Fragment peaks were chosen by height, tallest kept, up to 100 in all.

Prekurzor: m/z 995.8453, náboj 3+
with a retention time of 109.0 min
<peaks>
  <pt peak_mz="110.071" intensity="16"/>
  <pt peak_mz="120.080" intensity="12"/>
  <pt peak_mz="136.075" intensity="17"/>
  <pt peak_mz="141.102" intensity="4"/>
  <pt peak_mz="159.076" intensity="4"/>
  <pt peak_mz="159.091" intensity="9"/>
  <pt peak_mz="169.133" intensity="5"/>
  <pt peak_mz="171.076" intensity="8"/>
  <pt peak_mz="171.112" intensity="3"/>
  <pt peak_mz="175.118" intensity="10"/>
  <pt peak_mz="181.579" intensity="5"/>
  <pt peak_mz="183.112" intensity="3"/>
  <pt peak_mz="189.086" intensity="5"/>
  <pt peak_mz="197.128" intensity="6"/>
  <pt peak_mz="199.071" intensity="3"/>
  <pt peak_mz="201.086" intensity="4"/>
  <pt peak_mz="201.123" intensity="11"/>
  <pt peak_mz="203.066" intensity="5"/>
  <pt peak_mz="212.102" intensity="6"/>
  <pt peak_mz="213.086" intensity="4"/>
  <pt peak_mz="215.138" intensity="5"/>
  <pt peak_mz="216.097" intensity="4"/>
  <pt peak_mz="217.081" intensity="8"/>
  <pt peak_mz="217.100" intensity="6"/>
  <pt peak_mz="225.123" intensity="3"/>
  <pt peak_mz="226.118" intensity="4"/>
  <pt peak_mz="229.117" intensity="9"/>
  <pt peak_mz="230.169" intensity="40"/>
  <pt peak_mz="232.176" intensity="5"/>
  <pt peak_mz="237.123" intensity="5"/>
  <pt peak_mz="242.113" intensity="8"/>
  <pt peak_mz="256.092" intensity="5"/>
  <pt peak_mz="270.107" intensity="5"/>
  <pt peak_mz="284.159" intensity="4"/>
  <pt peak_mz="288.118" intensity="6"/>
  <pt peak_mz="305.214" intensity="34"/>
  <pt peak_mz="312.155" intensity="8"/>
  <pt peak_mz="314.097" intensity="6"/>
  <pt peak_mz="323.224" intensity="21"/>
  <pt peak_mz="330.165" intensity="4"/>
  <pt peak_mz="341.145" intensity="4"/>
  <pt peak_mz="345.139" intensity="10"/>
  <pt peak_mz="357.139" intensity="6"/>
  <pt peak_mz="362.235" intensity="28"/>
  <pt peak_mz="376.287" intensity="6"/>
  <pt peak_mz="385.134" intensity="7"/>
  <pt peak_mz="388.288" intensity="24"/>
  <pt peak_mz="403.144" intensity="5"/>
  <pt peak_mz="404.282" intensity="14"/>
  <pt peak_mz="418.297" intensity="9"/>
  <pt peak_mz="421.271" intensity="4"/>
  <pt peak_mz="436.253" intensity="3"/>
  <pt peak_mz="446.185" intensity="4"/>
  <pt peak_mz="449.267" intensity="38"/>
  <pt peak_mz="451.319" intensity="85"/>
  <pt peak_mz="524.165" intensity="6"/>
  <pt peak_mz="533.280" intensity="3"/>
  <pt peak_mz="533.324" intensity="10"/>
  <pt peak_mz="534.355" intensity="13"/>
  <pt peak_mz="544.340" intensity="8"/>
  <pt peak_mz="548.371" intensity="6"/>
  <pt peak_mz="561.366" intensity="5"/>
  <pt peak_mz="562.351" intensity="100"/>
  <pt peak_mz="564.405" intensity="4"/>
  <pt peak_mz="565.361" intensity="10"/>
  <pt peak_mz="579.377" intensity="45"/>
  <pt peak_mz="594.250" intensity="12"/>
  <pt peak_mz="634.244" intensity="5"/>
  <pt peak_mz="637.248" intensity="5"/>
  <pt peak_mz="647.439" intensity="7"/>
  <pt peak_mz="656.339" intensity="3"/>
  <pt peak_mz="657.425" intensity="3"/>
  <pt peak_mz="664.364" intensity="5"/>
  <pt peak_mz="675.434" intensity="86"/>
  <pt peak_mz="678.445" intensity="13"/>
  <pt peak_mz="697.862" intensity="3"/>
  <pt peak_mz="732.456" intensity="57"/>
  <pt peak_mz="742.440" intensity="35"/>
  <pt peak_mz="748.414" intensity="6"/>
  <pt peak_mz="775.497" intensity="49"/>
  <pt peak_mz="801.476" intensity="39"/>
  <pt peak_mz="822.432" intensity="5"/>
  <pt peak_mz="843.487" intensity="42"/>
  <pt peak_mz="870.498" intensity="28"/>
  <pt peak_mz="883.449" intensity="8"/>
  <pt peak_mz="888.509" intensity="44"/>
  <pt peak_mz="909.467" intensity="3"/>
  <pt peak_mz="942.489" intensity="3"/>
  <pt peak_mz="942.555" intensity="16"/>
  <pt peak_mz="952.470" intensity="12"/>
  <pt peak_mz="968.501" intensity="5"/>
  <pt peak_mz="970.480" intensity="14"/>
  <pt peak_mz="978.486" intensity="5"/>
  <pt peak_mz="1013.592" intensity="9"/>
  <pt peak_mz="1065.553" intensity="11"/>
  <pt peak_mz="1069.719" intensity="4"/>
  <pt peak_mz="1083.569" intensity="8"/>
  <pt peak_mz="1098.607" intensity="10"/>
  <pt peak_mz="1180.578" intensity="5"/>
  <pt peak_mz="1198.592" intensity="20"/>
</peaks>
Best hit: [TMTpro]-GSLLGC[Trioxidation]SIDITSAADSEAVTYQK[TMTpro] [90%]
Mods: a TMTpro tag on the N-terminus, trioxidation on C6 and a TMTpro tag on K23
Chemical formula: C114[13C]14H211N27[15N]4O47S
Share of listed intensity explained: 61%
Backbone bonds with an ion: 15 of 22
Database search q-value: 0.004
Precursor neutral mass: 2984.514 Da
Peaks accounted for:
y1 +K[TMTpro] 451.319
y2 +Q 579.377
y3 +Y 742.440
y4 +T 843.487
y5 +V 942.555
y6 +A 1013.592
b1 +[TMTpro]-G 362.235
b2 +S 449.267
b3 +L 562.351
b4 +L 675.434
b5 +G 732.456
b6 +C[Trioxidation] 883.449
b7 +S 970.480
b8 +I 1083.569
b9 +D 1198.592
y2-H2O 561.366
b3-H2O 544.340
b4-H2O 657.425
b7-H2O 952.470
b8-H2O 1065.553
b9-H2O 1180.578
a2 421.271
a3 534.355
a4 647.439
a7 942.489
int. SA 159.076
int. TS-H2O 171.076
int. LG 171.112
int. SL-H2O 183.112
int. TS 189.086
int. IT-H2O 197.128
int. SE-H2O 199.071
int. EA 201.086
int. SL 201.123
int. DS 203.066
int. IT 215.138
int. SE 217.081
int. ID 229.117
int. SEA-H2O 270.107
int. SEA 288.118
int. DIT-H2O 312.155
int. DIT 330.165
int. SAAD 345.139
int. ADSE 403.144
imm(Y) 136.075
whole tag 305.214

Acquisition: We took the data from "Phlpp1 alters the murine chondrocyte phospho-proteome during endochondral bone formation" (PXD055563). Sample from Mus musculus. The sample: material: chondrocytes; extract: total protein (unenriched); fraction: 01. Enzyme: trypsin. The mass spectrometer used for acquisition was Orbitrap Fusion Lumos.